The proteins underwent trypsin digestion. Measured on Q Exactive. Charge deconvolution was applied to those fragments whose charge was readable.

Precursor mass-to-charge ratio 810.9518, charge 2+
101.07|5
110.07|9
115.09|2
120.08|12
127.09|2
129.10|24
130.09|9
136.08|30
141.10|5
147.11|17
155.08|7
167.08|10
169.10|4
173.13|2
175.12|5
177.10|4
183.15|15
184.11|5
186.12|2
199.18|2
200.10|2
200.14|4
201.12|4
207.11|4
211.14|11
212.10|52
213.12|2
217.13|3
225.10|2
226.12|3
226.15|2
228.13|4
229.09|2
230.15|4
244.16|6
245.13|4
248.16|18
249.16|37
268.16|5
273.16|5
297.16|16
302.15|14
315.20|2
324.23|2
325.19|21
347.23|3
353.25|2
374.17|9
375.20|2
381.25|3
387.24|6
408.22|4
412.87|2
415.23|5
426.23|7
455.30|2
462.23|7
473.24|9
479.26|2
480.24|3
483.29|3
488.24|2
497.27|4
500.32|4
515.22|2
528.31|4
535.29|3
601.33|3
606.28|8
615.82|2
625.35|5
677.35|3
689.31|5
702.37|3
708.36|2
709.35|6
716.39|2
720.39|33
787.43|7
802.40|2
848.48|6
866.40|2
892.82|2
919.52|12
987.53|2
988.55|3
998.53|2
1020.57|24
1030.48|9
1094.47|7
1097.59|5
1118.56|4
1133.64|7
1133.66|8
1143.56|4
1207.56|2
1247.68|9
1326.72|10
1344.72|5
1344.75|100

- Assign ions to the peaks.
  120.08 imm F
129.10 y1-H2O
130.09 y1-NH3
136.08 imm Y
147.11 y1
173.13 internal VT-CO
183.15 internal IP-CO
184.11 internal PN-CO
200.14 internal AK
201.12 internal VT
211.14 internal IP
212.10 internal PN
217.13 internal PF-CO
226.15 internal KP
228.13 internal NL
230.15 y2-H2O
245.13 internal PF
248.16 y2
249.16 a2
325.19 internal IPN
347.23 y3
374.17 internal PFE
426.23 internal PNLT
473.24 internal PFEV
497.27 internal PNLTA
601.33 b5
702.37 b6
720.39 y6
848.48 y7
919.52 y8
1020.57 y9
1133.66 y10
1247.68 y11
1326.72 y12-H2O
1344.75 y12

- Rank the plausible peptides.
  YIPNLTAKPFEVTK
ID confidence: 0.99
Alternative assignments: none close

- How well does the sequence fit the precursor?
  With a calculated m/z of 810.9534, the error comes to -2.0 ppm.

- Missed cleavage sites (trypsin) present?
  No.

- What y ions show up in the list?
  y1, y2, y3, y6, y7, y8, y9, y10, y11 and y12.